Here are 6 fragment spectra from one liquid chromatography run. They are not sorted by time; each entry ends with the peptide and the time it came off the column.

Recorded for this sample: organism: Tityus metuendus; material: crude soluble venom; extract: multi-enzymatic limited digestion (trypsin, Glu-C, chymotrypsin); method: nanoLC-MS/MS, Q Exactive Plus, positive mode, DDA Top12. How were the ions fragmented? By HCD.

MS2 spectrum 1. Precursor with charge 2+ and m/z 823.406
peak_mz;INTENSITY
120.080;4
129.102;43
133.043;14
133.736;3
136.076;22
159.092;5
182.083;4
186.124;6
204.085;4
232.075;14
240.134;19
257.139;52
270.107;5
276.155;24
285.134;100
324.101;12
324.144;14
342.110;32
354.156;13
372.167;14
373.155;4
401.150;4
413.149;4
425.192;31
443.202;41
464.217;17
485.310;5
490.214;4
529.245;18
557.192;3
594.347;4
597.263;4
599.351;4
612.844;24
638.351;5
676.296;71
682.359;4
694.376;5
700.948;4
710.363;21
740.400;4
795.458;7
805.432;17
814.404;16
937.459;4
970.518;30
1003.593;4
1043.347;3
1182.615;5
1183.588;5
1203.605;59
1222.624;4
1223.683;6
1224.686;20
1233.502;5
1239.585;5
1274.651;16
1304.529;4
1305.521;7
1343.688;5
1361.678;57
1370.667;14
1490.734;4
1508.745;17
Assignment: HFSAPGLIFPDGMKE [99%]
Fragment matches: y2+ at 276.155, y4+ at 464.217, y6+ at 676.296, y11+ at 1203.605, y12+ at 1274.651, y13+ at 1361.678, y14+ at 1508.745, b2+ at 285.134, b3+ at 372.167, b4+ at 443.202, b7+ at 710.363, b9+ at 970.518, b11+ at 1182.615, b13+ at 1370.667, y13-H2O+ at 1343.688, y14-H2O+ at 1490.734, b3-H2O+ at 354.156, b4-H2O+ at 425.192, b8-H2O+ at 805.432, a2+ at 257.139, prec-H2O++ at 814.404, PDG internal at 270.107, PDGM internal at 401.150, PDGMK internal at 529.245, immonium F at 120.080
Recorded at 47.0 min

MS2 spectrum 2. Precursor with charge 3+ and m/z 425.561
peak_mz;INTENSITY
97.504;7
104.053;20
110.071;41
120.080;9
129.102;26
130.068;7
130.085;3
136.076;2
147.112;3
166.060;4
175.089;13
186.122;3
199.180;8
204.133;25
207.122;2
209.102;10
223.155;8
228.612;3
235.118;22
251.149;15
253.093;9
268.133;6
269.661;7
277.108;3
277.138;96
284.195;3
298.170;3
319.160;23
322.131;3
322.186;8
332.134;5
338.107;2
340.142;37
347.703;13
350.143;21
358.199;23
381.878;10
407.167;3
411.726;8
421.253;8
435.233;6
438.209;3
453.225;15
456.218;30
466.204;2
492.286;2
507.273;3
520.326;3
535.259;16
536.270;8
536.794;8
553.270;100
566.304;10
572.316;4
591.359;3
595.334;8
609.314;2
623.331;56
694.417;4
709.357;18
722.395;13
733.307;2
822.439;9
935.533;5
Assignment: MAHLLGVPHDGK [99%]
Fragment matches: y1+ at 147.112, y2+ at 204.133, y3+ at 319.160, y4+ at 456.218, y4++ at 228.612, y5+ at 553.270, y5++ at 277.138, y7+ at 709.357, y8+ at 822.439, y8++ at 411.726, y9+ at 935.533, y10++ at 536.794, y10+++ at 358.199, y11++ at 572.316, y11+++ at 381.878, b3+ at 340.142, b4+ at 453.225, b5+ at 566.304, b6+ at 623.331, b7+ at 722.395, b10++ at 536.270, y1-H2O+ at 129.102, y1-NH3+ at 130.085, y2-H2O+ at 186.122, y4-H2O+ at 438.209, y5-H2O+ at 535.259, y5-H2O++ at 268.133, b3-H2O+ at 322.131, a2+ at 175.089, a6+ at 595.334, PH-CO internal at 207.122, AH internal at 209.102, HL-CO internal at 223.155, PH internal at 235.118, HL internal at 251.149, HD internal at 253.093, LLG internal at 284.195, AHL internal at 322.186, PHD internal at 350.143, PHDG internal at 407.167, HLLG internal at 421.253, immonium M at 104.053, immonium H at 110.071
Recorded at 23.1 min

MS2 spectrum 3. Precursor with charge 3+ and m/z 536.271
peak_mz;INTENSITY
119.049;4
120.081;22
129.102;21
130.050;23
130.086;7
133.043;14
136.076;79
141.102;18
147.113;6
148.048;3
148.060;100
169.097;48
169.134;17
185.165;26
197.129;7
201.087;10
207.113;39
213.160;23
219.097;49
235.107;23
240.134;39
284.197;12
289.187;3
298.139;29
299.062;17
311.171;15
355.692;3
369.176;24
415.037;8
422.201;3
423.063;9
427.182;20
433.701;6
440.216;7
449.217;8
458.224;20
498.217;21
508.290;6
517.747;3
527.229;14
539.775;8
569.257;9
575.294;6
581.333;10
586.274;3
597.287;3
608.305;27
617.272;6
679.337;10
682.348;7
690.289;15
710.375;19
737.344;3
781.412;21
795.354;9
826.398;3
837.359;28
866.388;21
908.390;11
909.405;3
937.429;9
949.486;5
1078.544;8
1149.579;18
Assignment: VLAPAEEAPAEAPAAAE [99%]
Fragment matches: y1+ at 148.060, y2+ at 219.097, y5+ at 458.224, y9+ at 826.398, b2+ at 213.160, b3+ at 284.197, b6+ at 581.333, b7+ at 710.375, b8+ at 781.412, b11+ at 1078.544, b12+ at 1149.579, y1-H2O+ at 130.050, y2-H2O+ at 201.087, y5-H2O+ at 440.216, a2+ at 185.165, APA internal at 240.134, PAE internal at 298.139, APAA internal at 311.171, APAE internal at 369.176, PAEE internal at 427.182, PAEEA internal at 498.217
Recorded at 31.0 min

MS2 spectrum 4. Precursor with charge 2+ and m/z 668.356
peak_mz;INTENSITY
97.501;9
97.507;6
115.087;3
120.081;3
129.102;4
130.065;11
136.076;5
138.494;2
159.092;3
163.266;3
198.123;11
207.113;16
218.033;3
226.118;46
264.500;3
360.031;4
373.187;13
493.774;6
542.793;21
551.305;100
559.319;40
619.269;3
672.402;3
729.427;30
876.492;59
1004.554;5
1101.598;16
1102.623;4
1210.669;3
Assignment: AYPQFGLPVTSR [99%]
Fragment matches: y5+ at 559.319, y6+ at 672.402, y7+ at 729.427, y8+ at 876.492, y9+ at 1004.554, y10+ at 1101.598, y10++ at 551.305, y9-H2O++ at 493.774, y10-NH3++ at 542.793, a2+ at 207.113, PQ-CO internal at 198.123, PQ internal at 226.118, PQF internal at 373.187, immonium F at 120.081, immonium Y at 136.076
Recorded at 42.1 min

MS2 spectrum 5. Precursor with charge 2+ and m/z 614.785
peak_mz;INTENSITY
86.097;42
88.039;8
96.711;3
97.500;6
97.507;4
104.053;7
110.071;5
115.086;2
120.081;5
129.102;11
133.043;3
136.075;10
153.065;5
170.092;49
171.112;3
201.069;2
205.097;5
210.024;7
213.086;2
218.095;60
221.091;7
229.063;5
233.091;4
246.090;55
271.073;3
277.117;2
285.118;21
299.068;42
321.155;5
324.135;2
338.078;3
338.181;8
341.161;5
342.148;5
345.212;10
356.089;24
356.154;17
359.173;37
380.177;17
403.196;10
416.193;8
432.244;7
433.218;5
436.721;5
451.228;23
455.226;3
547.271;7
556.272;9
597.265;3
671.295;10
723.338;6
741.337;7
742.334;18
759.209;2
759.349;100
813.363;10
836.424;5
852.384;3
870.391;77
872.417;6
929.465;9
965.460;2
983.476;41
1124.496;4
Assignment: NMLGAADTVAHE [99%]
Fragment matches: y2+ at 285.118, y3+ at 356.154, y4+ at 455.226, y5+ at 556.272, y6+ at 671.295, y7+ at 742.334, y8+ at 813.363, y9+ at 870.391, y10+ at 983.476, b2+ at 246.090, b3+ at 359.173, b4+ at 416.193, y9-H2O+ at 852.384, y10-H2O+ at 965.460, b2-NH3+ at 229.063, b3-H2O+ at 341.161, b3-NH3+ at 342.148, a2+ at 218.095, LG internal at 171.112, immonium L/I at 86.097, immonium D at 88.039, immonium M at 104.053, immonium H at 110.071
Recorded at 29.6 min

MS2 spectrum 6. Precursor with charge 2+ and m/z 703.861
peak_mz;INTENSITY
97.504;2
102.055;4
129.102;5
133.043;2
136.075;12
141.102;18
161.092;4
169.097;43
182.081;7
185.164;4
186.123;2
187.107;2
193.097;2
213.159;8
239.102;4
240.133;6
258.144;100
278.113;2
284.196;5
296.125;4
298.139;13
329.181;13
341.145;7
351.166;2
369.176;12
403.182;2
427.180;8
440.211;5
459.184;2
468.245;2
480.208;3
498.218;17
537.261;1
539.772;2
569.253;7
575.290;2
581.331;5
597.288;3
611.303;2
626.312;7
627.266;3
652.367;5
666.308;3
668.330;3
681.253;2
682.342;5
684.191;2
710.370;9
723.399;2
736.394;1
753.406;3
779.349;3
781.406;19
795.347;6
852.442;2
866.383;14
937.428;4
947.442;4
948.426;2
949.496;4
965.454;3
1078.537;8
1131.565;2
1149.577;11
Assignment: VLAPAEEAPAEAPAA [99%]
Fragment matches: y2+ at 161.092, y3+ at 258.144, y4+ at 329.181, y7+ at 626.312, b2+ at 213.159, b3+ at 284.196, b6+ at 581.331, b7+ at 710.370, b8+ at 781.406, b10+ at 949.496, b11+ at 1078.537, b12+ at 1149.577, y3-H2O+ at 240.133, y5-H2O+ at 440.211, y10-H2O+ at 937.428, b12-H2O+ at 1131.565, a2+ at 185.164, a8+ at 753.406, AP-CO internal at 141.102, AP internal at 169.097, PAE internal at 298.139, APAE internal at 369.176, PAEE internal at 427.180, PAEEA internal at 498.218, PAEAPA internal at 537.261, immonium E at 102.055
Recorded at 30.4 min